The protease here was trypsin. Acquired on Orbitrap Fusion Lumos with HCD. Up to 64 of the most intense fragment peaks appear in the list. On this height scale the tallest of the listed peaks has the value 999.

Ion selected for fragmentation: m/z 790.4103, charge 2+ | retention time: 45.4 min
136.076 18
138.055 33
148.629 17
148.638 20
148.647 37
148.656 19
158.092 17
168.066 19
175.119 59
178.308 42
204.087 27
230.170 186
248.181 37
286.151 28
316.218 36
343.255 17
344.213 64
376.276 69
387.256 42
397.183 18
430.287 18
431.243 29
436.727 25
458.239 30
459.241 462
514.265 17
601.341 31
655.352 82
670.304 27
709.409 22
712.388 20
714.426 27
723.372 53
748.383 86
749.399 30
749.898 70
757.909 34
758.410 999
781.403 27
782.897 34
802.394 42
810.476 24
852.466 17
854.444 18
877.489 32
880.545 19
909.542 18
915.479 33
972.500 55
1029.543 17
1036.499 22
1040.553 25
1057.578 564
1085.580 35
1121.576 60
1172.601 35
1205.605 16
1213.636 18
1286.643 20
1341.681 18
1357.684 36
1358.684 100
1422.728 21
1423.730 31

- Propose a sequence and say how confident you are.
  1. [+229.1629]-NDPM[+15.9949]YLGLQQR [99%]

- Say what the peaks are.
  {"136.076": "Y immonium", "158.092": "y1-NH3", "175.119": "y1", "230.170": "tag ion", "286.151": "y2-NH3", "316.218": "a1", "344.213": "b1", "459.241": "b2", "601.341": "y5", "714.426": "y6", "758.410": "precursor-CH4SO++", "781.403": "precursor-H2O++", "802.394": "b5-CH4SO", "877.489": "y7", "915.479": "b6-CH4SO", "972.500": "b7-CH4SO", "1036.499": "b7", "1057.578": "y9-CH4SO", "1085.580": "b8-CH4SO", "1121.576": "y9", "1172.601": "y10-CH4SO", "1213.636": "b9-CH4SO"}

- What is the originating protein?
  NAD-dependent malic enzyme 1, mitochondrial (NAD-ME1, Q9SIU0), residues 245 to 255.